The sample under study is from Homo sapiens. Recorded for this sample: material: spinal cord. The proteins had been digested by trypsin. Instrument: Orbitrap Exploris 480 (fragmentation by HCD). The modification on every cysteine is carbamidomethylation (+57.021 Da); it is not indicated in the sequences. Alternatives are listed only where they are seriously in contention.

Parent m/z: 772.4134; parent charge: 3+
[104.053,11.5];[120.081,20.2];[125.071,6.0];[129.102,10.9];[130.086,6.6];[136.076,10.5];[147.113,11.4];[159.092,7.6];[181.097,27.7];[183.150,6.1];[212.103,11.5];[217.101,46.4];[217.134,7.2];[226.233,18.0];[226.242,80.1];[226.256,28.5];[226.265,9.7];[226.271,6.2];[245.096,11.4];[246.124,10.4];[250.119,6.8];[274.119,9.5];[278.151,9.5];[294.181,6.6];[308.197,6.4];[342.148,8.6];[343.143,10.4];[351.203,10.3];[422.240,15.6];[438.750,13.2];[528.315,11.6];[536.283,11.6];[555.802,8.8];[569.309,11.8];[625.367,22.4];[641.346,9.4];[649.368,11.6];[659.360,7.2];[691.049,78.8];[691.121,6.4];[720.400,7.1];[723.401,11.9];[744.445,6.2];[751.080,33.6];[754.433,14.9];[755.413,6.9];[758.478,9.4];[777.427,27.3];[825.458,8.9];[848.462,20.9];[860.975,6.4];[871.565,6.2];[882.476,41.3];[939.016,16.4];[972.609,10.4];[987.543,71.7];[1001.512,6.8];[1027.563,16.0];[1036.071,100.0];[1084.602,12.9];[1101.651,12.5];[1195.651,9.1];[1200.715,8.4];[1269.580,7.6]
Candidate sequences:
1. M[Oxidation]PPPLPTRVDFSLAGALNAGFK 0.99
Mods: oxidation on M1 | Chemical formula: C106H167N27O29S | Calculated mass: 2314.2144 Da | Error: +1.7 ppm | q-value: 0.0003 | Source protein: Glial fibrillary acidic protein (GFAP, P14136) | Species: Homo sapiens | Order taken from the database: P6-D10, F11-L13
Fragment matches: y1 +K = 147.11, y2 +F = 294.18, y3 +G = 351.20, y4 +A = 422.24, y5 +N = 536.28, y6 +L = 649.37, y7 +A = 720.40, y8 +G = 777.43, y9 +A = 848.46, y12 +FSL = 1195.65, y17(2+) = 882.48, y18(2+) +L = 939.02, y19(2+) +P = 987.54, y20(2+) +P = 1036.07, y20(3+) = 691.05, y21(2+) +P = 1084.60, y21(3+) = 723.40, b2 +M[Oxidation]P = 245.10, b3 +P = 342.15, y1-H2O = 129.10, y1-NH3 = 130.09, y20-NH3(2+) = 1027.56, b2-CH4SO = 181.10, b3-CH4SO = 278.15, a2 = 217.10, precursor-CH4SO(3+) = 751.08, int(PPL) = 308.20, imm. M = 104.05, imm. F = 120.08